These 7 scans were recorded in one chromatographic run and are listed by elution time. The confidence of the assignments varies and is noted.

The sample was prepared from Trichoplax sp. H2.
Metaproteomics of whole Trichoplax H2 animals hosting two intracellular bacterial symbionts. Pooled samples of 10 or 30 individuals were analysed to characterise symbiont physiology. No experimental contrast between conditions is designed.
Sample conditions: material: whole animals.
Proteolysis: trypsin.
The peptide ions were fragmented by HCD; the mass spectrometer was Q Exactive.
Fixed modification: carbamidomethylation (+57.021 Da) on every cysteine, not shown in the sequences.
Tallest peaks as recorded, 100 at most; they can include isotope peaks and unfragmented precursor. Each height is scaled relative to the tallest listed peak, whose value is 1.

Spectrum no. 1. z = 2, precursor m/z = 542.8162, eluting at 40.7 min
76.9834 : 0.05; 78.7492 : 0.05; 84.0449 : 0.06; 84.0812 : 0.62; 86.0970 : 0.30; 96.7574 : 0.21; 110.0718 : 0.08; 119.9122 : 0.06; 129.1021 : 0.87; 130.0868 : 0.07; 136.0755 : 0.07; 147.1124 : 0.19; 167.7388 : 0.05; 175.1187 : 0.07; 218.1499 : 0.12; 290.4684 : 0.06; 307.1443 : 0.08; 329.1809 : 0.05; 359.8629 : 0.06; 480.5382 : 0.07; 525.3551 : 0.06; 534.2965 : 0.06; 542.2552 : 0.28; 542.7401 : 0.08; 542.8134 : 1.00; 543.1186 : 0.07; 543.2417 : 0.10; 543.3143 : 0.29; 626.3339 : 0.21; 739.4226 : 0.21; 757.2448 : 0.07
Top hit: none found
Observed mass: 1083.618 Da

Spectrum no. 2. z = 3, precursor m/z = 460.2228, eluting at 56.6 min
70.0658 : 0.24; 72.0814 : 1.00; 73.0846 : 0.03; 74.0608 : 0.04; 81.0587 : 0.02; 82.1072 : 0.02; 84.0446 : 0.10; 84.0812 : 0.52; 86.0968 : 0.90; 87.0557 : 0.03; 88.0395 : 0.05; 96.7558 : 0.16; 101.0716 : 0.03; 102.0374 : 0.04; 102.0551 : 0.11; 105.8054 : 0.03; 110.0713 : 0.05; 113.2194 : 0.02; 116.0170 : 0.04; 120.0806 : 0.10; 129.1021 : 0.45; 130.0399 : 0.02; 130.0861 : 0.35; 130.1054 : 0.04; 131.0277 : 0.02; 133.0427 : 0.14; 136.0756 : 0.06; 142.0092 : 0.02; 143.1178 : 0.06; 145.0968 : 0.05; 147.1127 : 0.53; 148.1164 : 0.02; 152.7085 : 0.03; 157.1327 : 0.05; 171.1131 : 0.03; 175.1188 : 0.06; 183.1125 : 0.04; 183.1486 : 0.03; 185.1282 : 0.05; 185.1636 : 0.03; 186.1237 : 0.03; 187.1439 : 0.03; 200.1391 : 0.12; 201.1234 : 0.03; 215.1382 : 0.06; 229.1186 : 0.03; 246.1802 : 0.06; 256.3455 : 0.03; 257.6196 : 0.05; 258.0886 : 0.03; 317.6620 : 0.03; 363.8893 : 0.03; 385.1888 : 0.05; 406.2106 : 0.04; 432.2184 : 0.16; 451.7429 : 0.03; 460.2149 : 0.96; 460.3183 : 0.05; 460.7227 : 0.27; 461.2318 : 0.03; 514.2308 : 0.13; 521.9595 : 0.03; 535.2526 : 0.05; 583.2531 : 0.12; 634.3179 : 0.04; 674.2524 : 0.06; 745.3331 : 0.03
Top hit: unknown
Observed mass: 1377.647 Da

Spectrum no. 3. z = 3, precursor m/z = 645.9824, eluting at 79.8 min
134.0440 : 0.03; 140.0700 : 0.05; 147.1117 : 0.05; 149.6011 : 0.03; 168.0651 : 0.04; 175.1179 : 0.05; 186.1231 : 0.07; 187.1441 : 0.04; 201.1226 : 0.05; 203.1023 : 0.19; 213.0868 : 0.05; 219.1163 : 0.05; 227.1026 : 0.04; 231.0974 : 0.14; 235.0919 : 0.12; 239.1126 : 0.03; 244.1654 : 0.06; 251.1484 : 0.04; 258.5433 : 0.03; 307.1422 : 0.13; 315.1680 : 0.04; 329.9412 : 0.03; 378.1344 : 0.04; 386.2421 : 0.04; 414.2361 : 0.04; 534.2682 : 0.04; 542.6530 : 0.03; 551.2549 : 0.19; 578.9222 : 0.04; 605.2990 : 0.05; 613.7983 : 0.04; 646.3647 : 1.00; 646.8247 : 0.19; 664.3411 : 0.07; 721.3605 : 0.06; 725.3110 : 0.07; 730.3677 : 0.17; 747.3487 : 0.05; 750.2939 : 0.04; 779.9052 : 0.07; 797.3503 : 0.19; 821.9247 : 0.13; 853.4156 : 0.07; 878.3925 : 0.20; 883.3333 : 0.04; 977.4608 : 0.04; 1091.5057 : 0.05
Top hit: no confident match
Observed mass: 1934.925 Da

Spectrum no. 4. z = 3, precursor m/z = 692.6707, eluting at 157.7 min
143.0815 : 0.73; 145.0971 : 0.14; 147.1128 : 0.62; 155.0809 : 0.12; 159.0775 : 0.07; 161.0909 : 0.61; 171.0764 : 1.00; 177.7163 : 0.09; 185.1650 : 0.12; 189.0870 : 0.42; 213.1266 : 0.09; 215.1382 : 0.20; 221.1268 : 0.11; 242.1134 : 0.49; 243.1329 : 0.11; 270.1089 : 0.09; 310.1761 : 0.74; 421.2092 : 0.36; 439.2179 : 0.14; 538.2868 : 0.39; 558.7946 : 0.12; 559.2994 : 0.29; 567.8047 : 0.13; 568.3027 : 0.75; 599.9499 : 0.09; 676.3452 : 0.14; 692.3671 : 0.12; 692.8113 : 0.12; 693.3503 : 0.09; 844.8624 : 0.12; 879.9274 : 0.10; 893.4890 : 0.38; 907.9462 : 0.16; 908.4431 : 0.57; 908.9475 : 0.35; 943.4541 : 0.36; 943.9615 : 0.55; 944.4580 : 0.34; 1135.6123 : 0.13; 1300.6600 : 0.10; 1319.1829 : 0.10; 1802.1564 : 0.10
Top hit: unassigned
Observed mass: 2074.990 Da

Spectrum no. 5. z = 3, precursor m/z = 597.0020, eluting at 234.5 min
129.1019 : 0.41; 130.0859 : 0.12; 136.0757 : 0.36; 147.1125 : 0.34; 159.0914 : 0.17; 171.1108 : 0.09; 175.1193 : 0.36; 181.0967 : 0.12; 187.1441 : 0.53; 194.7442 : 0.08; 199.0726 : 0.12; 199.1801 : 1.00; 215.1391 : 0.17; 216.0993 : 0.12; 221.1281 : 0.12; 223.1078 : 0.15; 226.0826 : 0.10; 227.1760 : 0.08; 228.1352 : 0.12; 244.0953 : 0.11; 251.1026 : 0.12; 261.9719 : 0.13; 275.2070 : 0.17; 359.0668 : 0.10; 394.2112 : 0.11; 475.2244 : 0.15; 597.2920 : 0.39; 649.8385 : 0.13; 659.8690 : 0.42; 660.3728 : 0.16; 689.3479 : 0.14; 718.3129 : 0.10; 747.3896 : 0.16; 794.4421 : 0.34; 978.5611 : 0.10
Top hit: no reliable match
Observed mass: 1787.984 Da

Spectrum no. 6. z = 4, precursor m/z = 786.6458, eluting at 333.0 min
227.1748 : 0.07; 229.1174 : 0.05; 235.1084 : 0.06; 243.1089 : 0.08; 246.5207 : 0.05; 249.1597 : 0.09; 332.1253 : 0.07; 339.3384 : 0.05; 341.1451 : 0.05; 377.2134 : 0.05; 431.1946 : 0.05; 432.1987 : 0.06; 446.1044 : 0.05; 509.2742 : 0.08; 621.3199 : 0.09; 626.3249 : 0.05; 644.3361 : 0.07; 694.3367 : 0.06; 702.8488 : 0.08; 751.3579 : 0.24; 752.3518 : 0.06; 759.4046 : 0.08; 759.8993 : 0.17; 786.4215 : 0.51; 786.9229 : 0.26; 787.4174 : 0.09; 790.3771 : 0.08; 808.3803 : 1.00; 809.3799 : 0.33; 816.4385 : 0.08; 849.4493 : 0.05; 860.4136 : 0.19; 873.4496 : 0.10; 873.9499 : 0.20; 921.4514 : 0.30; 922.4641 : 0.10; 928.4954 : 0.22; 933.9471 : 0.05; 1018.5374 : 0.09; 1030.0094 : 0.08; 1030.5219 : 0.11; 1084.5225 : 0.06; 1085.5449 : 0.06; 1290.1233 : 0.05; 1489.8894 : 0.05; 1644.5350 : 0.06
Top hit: unidentified
Observed mass: 3142.554 Da

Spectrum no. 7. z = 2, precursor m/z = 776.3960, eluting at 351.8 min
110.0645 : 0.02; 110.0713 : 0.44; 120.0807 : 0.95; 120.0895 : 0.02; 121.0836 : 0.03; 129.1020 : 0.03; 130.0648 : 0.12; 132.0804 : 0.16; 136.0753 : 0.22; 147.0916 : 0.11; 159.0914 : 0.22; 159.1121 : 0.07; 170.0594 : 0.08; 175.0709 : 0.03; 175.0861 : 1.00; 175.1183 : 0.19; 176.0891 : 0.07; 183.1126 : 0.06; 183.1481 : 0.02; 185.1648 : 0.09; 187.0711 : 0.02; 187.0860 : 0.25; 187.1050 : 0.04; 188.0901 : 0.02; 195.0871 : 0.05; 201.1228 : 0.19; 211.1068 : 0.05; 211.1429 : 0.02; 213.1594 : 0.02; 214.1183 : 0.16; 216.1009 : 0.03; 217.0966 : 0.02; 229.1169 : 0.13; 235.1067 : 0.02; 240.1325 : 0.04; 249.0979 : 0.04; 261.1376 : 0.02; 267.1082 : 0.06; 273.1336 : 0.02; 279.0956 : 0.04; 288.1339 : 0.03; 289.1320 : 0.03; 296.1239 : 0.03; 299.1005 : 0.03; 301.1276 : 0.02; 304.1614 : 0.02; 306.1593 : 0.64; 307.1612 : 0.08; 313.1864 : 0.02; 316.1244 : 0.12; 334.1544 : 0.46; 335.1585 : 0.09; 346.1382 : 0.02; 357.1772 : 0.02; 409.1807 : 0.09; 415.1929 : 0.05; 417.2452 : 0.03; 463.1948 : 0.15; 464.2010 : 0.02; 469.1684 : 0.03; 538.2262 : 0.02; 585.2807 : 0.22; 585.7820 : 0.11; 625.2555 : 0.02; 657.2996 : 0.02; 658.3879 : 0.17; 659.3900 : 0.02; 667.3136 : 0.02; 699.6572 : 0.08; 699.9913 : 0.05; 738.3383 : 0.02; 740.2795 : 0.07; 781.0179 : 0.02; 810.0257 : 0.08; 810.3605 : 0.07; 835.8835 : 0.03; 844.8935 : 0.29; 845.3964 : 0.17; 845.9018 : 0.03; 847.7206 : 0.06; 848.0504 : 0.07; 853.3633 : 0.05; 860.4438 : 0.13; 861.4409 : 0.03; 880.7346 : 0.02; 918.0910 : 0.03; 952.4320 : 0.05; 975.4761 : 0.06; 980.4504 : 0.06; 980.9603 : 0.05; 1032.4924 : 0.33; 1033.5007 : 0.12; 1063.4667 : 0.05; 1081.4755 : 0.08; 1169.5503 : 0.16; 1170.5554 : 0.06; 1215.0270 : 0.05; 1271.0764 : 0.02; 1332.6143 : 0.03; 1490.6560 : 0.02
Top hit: no peptide assigned
Observed mass: 1550.777 Da
Several fragments fit a peptide of similar m/z: FWEVISDEHGVDPTGTYHGDSDLQLER/4 at m/z 776.36, with y1+ 175.1183, y2+ 304.1614, b2+ 334.1544, y3+ 417.2452, b3+ 463.1948, y5+ 658.3879, y7+ 860.4438, y8+ 975.4761, y9+ 1032.4924, y10+ 1169.5503, y11+ 1332.6143